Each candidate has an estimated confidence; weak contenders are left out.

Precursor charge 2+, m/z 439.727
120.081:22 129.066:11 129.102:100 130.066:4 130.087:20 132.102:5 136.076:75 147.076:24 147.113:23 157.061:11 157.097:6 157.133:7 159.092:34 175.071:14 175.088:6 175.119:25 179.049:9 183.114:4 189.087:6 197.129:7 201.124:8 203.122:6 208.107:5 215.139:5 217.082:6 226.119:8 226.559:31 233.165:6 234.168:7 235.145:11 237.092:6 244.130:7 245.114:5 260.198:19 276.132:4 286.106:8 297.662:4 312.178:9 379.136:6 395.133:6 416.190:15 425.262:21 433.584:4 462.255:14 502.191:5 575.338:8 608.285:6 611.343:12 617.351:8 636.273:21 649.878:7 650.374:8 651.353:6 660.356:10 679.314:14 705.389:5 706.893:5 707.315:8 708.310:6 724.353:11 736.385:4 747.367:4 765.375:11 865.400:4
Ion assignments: {"y1 +L": 132.102, "y2 +K": 260.198, "y4 +SD": 462.255, "y5 +L": 575.338, "b2 +SS": 175.071, "b2-H2O": 157.061, "b3-H2O": 286.106, "a2": 147.076}
Possible sequences:
1. SSELSDKL (0.80)
Observed mass: 877.439 Da

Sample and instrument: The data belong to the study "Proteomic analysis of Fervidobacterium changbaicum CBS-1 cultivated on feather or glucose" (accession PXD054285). The material is from Fervidobacterium changbaicum. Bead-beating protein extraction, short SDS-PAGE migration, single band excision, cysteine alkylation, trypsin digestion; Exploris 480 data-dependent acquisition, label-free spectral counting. Conditions of this sample: strain: CBS-1; genome: CP026721. Protein digestion was performed with trypsin. The measurements were made on Orbitrap Exploris 480.